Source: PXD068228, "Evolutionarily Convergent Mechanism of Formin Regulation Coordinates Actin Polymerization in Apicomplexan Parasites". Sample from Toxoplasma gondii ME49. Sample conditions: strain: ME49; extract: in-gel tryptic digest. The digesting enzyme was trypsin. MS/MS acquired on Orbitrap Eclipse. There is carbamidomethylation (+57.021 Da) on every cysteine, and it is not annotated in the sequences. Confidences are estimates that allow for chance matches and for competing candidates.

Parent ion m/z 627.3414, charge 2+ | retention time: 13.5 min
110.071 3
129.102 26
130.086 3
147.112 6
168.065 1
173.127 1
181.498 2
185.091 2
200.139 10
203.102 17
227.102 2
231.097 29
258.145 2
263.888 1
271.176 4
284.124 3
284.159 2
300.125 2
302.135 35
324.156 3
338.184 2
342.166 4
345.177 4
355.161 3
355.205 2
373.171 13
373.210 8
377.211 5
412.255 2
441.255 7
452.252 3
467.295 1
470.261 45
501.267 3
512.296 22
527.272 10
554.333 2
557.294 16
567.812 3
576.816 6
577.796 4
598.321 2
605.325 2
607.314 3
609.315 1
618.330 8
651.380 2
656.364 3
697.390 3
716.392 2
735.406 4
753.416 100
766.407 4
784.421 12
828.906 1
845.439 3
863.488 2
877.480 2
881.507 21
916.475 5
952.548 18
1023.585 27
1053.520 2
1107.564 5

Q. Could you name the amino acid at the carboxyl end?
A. The residue is lysine (K).

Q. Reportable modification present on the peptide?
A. No, none to report.

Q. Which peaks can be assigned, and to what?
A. y1-H2O at 129.102 | y1-NH3 at 130.086 | y1 at 147.112 | internal SP at 185.091 | internal AK at 200.139 | a2 at 203.102 | internal PE at 227.102 | b2 at 231.097 | y2-H2O at 258.145 | internal AAK at 271.176 | b3-H2O at 284.124 | internal PVS at 284.159 | b3 at 302.135 | internal PPE at 324.156 | a4 at 345.177 | b4-H2O at 355.161 | b4 at 373.171 | y3 at 373.210 | y7++ at 377.211 | internal KPVS at 412.255 | y8++ at 441.255 | y4-H2O at 452.252 | y4 at 470.261 | b5 at 501.267 | y10++ at 512.296 | y5 at 557.294 | y11-H2O++ at 567.812 | y11++ at 576.816 | b6 at 598.321 | internal PVSPPE at 607.314 | precursor-H2O++ at 618.330 | y6 at 656.364 | b7 at 697.390 | y7-H2O at 735.406 | y7 at 753.416 | b8-H2O at 766.407 | b8 at 784.421 | y8 at 881.507 | y9 at 952.548 | y10 at 1023.585 | b11 at 1107.564

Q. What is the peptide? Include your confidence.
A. TEAAKPVSPPEK, probability 99%

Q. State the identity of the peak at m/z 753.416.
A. m/z 753.416 is assigned as y7, that is, the last 7 residues (PVSPPEK), charge 1+.

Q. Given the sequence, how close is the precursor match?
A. Against the calculated m/z of 627.3404, the error is +1.5 ppm.

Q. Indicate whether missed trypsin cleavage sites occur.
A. Zero missed sites.

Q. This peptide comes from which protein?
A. dihydrolipoyllysine-residue succinyltransferase (TGME49_219550, A0A125YJF1), residues 194 to 205.